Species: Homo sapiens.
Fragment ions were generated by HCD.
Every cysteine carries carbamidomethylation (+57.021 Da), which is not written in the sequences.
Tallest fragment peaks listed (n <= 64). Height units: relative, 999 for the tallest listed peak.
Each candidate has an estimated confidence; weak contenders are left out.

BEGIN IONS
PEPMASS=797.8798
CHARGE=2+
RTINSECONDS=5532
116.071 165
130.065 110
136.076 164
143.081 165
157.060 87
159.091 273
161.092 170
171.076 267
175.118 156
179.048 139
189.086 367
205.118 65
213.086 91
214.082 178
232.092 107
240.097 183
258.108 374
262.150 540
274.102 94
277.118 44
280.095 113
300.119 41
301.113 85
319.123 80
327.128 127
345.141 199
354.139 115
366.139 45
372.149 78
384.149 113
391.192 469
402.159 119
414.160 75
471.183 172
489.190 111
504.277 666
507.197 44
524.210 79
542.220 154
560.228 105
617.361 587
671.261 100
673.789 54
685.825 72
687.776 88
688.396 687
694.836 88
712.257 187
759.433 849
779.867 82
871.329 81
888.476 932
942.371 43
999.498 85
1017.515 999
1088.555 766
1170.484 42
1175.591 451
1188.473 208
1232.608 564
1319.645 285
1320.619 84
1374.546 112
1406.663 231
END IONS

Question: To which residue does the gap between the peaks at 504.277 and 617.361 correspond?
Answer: Spacing 113.084 -> leucine or isoleucine (L/I), residue mass 113.084.

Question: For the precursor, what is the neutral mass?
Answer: By the relation M = (m/z − 1.00728) × 2, M is 1593.745 Da.

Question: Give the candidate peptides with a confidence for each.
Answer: STSSGSAEEAALLESR
Reliability: confident, 99%

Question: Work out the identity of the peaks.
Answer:
- 143.081: internal-AA
- 161.092: a2
- 171.076: b2-H2O
- 175.118: y1
- 189.086: b2
- 214.082: internal-SSG-H2O
- 232.092: internal-SSG
- 258.108: b3-H2O
- 262.150: y2
- 319.123: internal-SSGS
- 345.141: b4-H2O
- 391.192: y3
- 402.159: b5-H2O
- 489.190: b6-H2O
- 504.277: y4
- 560.228: b7-H2O
- 617.361: y5
- 688.396: y6
- 694.836: y14-H2O²⁺
- 759.433: y7
- 888.476: y8
- 999.498: y9-H2O
- 1017.515: y9
- 1088.555: y10
- 1175.591: y11
- 1232.608: y12
- 1319.645: y13
- 1406.663: y14

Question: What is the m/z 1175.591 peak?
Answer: Assignment for m/z 1175.591: y11, i.e. the last 11 residues (SAEEAALLESR), charge 1+.